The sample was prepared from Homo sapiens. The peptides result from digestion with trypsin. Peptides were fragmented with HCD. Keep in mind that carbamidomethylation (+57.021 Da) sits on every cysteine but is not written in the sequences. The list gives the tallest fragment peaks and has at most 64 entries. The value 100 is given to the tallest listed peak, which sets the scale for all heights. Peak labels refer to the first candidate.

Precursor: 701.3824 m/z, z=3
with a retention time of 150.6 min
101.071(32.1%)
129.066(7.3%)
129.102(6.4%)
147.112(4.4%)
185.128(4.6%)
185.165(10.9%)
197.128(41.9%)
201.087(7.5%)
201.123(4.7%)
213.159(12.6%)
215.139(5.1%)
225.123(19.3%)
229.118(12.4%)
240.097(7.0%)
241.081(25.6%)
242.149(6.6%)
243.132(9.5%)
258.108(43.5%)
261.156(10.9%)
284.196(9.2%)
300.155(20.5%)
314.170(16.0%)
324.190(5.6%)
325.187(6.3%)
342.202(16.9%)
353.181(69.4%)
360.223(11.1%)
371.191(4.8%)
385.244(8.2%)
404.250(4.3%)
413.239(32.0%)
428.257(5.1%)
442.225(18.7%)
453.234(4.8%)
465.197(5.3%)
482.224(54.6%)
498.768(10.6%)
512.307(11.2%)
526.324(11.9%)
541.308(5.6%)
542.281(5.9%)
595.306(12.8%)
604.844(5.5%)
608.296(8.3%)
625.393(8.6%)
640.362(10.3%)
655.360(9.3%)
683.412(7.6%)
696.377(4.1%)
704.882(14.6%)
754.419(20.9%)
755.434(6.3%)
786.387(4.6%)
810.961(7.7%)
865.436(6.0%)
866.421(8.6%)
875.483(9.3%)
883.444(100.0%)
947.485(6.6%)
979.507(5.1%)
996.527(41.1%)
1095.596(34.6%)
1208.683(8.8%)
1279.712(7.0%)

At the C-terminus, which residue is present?
Residue: lysine (K).

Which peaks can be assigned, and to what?
147.11 (y1 +K); 404.25 (y3 +KE); 541.31 (y4 +H); 786.39 (y6 +MN); 883.44 (y7 +P); 442.23 (y7 2+); 996.53 (y8 +L); 498.77 (y8 2+); 1095.60 (y9 +V); 1208.68 (y10 +I); 604.84 (y10 2+); 1279.71 (y11 +A); 640.36 (y11 2+); 704.88 (y12 2+ +E); 754.42 (y13 2+ +V); 810.96 (y14 2+ +L); 875.48 (y15 2+ +E); 225.12 (b2 +(-17.03)-QI); 353.18 (b3 +Q); 482.22 (b4 +E); 595.31 (b5 +L); 129.10 (y1-H2O); 865.44 (y7-H2O); 866.42 (y7-NH3); 979.51 (y8-NH3); 696.38 (y12-NH3 2+); 465.20 (b4-NH3); 197.13 (a2); 325.19 (a3); 185.13 (AI internal); 185.17 (LV-CO internal); 201.09 (EA internal); 201.12 (VE-CO internal); 213.16 (LV internal); 215.14 (EL-CO internal); 229.12 (VE internal); 240.10 (QE-H2O internal); 242.15 (IQ internal); 243.13 (EL internal); 258.11 (QE internal); 284.20 (AIV internal); 300.16 (VEA internal); 314.17 (EAI internal); 324.19 (ELV-H2O internal); 342.20 (ELV internal); 371.19 (IQE internal); 413.24 (LVEA internal); 608.30 (PMNHK internal); 101.07 (imm Q)

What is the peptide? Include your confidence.
(-17.03)-QIQELVEAIVLPMNHKEK [99%]

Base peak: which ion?
The ion at m/z 883.444 is y7, corresponding to the last 7 residues (PMNHKEK), charge 1+.

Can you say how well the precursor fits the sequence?
Since the calculated m/z is 701.3820, the error works out to +0.6 ppm.

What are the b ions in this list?
b2, b3, b4 and b5.